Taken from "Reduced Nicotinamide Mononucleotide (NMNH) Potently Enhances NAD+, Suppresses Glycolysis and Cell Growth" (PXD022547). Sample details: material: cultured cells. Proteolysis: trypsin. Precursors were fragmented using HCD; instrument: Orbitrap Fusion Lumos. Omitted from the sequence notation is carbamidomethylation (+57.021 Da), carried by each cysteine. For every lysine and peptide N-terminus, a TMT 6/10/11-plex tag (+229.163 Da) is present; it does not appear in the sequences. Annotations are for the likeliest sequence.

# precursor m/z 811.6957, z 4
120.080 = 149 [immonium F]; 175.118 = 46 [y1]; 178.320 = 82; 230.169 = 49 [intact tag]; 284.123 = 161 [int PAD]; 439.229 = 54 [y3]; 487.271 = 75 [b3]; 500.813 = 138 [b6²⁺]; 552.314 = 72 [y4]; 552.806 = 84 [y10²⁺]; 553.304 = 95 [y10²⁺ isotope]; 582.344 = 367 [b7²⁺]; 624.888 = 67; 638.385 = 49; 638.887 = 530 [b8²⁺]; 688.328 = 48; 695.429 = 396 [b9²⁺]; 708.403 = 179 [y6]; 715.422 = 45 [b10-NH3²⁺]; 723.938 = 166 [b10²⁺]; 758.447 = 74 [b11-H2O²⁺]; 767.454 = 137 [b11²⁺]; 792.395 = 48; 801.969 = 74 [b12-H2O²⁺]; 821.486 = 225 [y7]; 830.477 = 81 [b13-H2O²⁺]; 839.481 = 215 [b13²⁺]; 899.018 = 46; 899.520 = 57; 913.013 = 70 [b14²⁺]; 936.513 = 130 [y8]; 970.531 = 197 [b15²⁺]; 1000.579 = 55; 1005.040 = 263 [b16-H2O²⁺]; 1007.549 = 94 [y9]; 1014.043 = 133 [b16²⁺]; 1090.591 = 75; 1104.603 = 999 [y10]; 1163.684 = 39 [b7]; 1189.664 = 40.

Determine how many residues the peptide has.
It contains 27 residues.

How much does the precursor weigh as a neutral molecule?
M = (m/z − 1.00728) × 4 = 3242.754 Da.

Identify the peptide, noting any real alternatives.
AADKGVYIIGSSGFDSIPADLGVIYTR, 99%

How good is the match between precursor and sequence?
We calculate m/z 811.6971, so the error is -1.7 ppm.

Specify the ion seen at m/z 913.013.
Assignment for m/z 913.013: b14²⁺, i.e. the first 14 residues (AADKGVYIIGSSGF), charge 2+.

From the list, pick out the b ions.
b3, b6, b7, b8, b9, b10, b11, b13, b14, b15 and b16.

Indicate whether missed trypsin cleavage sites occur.
1 skipped, after K4.